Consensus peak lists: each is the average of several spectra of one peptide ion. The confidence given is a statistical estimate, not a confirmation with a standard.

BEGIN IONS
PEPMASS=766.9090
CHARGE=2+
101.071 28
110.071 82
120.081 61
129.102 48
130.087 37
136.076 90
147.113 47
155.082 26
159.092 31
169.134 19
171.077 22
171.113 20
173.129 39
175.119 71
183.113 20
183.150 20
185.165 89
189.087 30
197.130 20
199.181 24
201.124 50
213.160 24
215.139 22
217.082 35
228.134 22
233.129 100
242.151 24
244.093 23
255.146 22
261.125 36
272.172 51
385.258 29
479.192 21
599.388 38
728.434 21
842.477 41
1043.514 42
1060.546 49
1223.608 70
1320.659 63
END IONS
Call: VIPYW[Dioxidation]NETILPR 99%
Mods: dioxidation on W5
Calculated mass: 1531.8035 Da
Matched intensity: 59%
Bond coverage: 9 of 11
From protein: 2,3-bisphosphoglycerate-dependent phosphoglycerate mutase (gpmA, P62707)
Location: 161-172
Order taken from the database: V1-I2, T8-I9
Explained peaks: immonium Y 136.08, immonium W 159.09, y1 175.12, a2 185.17, int TI-H2O 197.13, b2 213.16, int TI 215.14, int PY-CO 233.13, int NE 244.09, y2-NH3 255.15, int PY 261.13, y2 272.17, y3 385.26, int PYW[Dioxidation] 479.19, y5 599.39, y6 728.43, y7 842.48, y8-NH3 1043.51, y8 1060.55, y9 1223.61, y10 1320.66

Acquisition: The sample was sourced from Escherichia coli. How were the ions fragmented? By HCD.